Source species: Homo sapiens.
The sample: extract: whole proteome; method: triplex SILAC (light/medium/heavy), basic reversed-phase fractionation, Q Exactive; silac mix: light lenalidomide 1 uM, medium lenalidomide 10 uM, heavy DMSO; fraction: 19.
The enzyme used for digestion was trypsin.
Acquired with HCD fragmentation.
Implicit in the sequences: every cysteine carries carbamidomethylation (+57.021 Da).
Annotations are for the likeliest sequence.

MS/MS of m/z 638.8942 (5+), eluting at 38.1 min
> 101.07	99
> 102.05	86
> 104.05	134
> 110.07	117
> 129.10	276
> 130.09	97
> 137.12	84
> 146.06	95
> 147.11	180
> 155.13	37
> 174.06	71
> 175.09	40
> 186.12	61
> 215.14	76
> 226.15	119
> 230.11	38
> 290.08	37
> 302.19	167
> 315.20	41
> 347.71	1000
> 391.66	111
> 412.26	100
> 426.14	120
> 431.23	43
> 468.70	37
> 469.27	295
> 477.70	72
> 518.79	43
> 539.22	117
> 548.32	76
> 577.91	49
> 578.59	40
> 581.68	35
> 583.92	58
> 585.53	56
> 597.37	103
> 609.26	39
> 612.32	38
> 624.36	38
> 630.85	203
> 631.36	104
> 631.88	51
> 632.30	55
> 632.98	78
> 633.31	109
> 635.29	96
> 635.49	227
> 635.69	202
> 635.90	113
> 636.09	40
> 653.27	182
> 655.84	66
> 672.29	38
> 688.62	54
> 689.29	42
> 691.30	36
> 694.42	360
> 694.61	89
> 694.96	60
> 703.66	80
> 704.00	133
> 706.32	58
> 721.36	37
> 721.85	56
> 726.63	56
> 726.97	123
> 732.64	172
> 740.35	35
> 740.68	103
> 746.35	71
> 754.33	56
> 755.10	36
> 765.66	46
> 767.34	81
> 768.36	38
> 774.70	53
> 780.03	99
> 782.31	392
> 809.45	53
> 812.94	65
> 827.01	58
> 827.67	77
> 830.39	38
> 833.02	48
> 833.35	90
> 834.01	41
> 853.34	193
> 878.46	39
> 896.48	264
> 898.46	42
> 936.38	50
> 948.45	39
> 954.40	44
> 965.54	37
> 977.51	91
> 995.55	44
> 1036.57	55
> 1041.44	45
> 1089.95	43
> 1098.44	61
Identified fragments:
y7(2+) 347.71
b6 782.31
y7 694.42
y5 469.27
y1-H2O 129.10
y9 896.48
p-NH3(5+) 635.49
p-NH3(5+) M+1 635.69
b7 853.34
b5 653.27
y1 147.11
b19(3+) 732.64
Imm-M 104.05
y20(3+) M+1 704.00
b3 426.14
PK internal 226.15
b4 539.22
Imm-H 110.07
b6(2+) 391.66
y6 597.37
y4 412.26
y22(3+) 780.03
Imm-Q 101.07
y1-NH3 130.09
p-H2O(5+) 635.29
a1 146.06
b22(3+) M+1 833.35
Imm-E 102.05
b13(2+) 767.34
y20(3+) 703.66
PKGPPA internal 548.32
b8(2+) 477.70
b1 174.06
y21(3+) 746.35
y13(2+) 655.84
b19(2+) 1098.44
GK internal 186.12
b15(3+) 583.92
y8 809.45
b8-H2O 936.38
b22(3+) 833.02
b20(3+) 765.66
b18(2+) 1041.44
y10 995.55
b8 954.40
b19-NH3(2+) 1089.95
y3 315.20
y9-H2O 878.46
y12(2+) 612.32
TQ internal 230.11
b8-H2O(2+) 468.70
y14(2+) 721.36
Top candidate: [Acetyl]-MDHLNEATQGKEHSEMSNNVSDPKGPPAK, 0.99
Modifications: acetylation on the N-terminus; Error: -3.4 ppm; Explained intensity: 69%; Backbone bonds with an ion: 22 of 28; Protein: DNA-binding protein SATB1 (SATB1, Q01826); Position in protein: 1-29; Taxon: Homo sapiens; Measured neutral mass: 3189.435 Da; Residues the ladder does not order: D2-H3, G10-H13, S14-E15, P27-A28